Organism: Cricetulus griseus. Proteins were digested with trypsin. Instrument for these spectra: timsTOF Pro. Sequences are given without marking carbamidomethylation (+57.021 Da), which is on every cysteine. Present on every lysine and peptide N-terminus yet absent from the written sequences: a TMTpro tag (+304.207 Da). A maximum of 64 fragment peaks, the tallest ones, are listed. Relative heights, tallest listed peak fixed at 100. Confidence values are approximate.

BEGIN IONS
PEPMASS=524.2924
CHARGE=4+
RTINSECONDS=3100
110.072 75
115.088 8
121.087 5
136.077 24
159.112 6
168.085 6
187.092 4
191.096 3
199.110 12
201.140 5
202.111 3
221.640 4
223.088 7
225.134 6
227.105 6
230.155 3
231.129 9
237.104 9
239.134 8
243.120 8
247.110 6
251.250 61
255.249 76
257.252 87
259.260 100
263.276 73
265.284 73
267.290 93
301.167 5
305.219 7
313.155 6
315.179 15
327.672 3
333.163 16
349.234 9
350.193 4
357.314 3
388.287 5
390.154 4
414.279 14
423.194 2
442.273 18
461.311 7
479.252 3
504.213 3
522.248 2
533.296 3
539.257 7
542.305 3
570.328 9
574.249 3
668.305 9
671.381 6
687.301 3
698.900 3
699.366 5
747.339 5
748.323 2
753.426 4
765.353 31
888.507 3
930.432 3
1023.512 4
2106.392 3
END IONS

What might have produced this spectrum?
1. HQEVVKPEYNSR (prob. 99%)

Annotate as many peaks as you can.
110.072 → Imm-H
765.353 → y6
136.077 → Imm-Y
442.273 → b1
414.279 → a1
570.328 → b2
668.305 → y5
539.257 → y4
671.381 → a3
747.339 → y6-H2O
699.366 → b3
350.193 → b3++
221.640 → b1++
748.323 → y6-NH3